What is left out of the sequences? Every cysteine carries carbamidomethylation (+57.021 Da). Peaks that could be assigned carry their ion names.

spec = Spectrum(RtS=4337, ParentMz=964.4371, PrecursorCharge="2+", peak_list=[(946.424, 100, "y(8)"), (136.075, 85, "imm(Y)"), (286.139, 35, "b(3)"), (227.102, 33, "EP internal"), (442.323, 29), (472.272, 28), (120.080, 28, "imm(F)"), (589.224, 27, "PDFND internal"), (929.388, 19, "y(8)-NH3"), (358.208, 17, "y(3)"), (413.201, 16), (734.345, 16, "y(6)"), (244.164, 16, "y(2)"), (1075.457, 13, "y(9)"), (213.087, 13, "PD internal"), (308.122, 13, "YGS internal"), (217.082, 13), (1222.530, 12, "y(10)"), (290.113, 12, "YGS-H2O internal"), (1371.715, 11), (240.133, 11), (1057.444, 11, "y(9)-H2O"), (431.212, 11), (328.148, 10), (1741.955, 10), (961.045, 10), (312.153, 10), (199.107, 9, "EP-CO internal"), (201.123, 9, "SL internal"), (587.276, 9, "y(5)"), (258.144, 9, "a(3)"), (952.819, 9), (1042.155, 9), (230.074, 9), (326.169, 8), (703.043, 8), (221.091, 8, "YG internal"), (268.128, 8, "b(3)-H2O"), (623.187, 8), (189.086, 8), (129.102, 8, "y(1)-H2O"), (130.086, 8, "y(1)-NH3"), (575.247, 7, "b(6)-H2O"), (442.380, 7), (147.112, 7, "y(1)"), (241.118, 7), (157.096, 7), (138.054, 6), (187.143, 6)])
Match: DGLYGSLFEPDFNDNPK
ID confidence: almost certain, 99%
Other contenders: none found
Error: -2.0 ppm
Bond coverage: 9 of 16
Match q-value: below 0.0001
Source protein: Glycogen synthase (glgA, A0AA87TE03)
Position in protein: 96-112
Residues whose order the peaks leave open: D1-L3, Y4-L7, P10-D11, N13-D14

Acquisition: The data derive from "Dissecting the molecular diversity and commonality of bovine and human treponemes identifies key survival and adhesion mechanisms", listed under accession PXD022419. Sample details: material: cell pellet. Digest: trypsin. The peptides were measured on Q Exactive.